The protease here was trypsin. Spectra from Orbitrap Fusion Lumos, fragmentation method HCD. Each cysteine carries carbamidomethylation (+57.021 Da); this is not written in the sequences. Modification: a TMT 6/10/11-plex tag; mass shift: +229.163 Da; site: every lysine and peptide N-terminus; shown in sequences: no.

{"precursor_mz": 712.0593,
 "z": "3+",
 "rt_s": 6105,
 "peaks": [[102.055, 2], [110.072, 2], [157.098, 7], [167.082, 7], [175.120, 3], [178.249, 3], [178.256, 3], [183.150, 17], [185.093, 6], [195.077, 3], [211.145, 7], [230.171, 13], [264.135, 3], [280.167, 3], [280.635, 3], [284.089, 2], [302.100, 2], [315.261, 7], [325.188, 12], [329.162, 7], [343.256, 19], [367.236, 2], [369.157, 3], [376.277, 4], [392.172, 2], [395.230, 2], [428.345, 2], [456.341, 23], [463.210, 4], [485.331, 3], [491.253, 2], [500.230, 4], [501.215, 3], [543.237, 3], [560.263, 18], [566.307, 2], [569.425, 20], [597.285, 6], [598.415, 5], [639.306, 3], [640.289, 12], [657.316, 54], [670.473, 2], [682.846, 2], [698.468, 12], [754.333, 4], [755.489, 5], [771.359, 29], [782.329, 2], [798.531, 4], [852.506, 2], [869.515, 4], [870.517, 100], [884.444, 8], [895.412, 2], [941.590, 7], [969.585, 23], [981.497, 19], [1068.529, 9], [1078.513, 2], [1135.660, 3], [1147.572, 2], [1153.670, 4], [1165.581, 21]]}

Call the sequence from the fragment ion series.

At charge 3+, a precursor m/z of 712.0593 gives a neutral mass of 2133.156 Da.

y ladder (C-terminus first), start = water + proton (19.018):
y1 175.120: +156.102 = R
y3 392.172: +217.052 = maybe C(+57.02) + G; order not shown
y4 463.210: +71.038 = A
y5 560.263: +97.053 = P
y6 657.316: +97.053 = P
y7 771.359: +114.043 = N
y8 884.444: +113.085 = L/I
y9 981.497: +97.053 = P
y10 1068.529: +87.032 = S
y11 1165.581: +97.052 = P
Beyond the last y ion, up to the whole peptide (MH+): 968.58 = an open gap

For the b series, read from the N-terminus and start from a proton (1.007):
b1 343.256: +342.249 = L/I with the terminal +229.16
b2 456.341: +113.085 = L/I
b3 569.425: +113.084 = L/I
b4 698.468: +129.043 = E
b5 755.489: +57.021 = G
b6 870.517: +115.028 = D
b7 969.585: +99.068 = V
b9 1153.670: +184.085 = maybe P + S; order not shown

Result: LLLEGDVPSPLNPPA[gap 217.052]R, incomplete where a mass is shown. Any L could be I.

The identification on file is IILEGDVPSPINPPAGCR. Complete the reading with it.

217.052 = GC[Carbamidomethyl] (calculated 217.052)
Whole peptide: calculated 2133.146 Da, measured 2133.156.

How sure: secure
Fragment matches: 175.120 -> y1, 392.172 -> y3, 463.210 -> y4, 560.263 -> y5, 280.635 -> y5^2, 657.316 -> y6, 329.162 -> y6^2, 771.359 -> y7, 884.444 -> y8, 981.497 -> y9, 491.253 -> y9^2, 1068.529 -> y10, 1165.581 -> y11, 343.256 -> b1, 456.341 -> b2, 569.425 -> b3, 698.468 -> b4, 755.489 -> b5, 870.517 -> b6, 969.585 -> b7, 1153.670 -> b9, 543.237 -> y5-NH3, 640.289 -> y6-NH3, 754.333 -> y7-NH3, 1147.572 -> y11-H2O, 852.506 -> b6-H2O, 1135.660 -> b9-H2O, 315.261 -> a1, 428.345 -> a2, 670.473 -> a4, 941.590 -> a7, 157.098 -> internal-PS-CO, 167.082 -> internal-PS-H2O, 183.150 -> internal-PI-CO, 185.093 -> internal-PS, 211.145 -> internal-PI, 284.089 -> internal-EGD-H2O, 302.100 -> internal-EGD, 325.188 -> internal-PIN, 395.230 -> internal-PSPI, 102.055 -> imm(E), 230.171 -> whole tag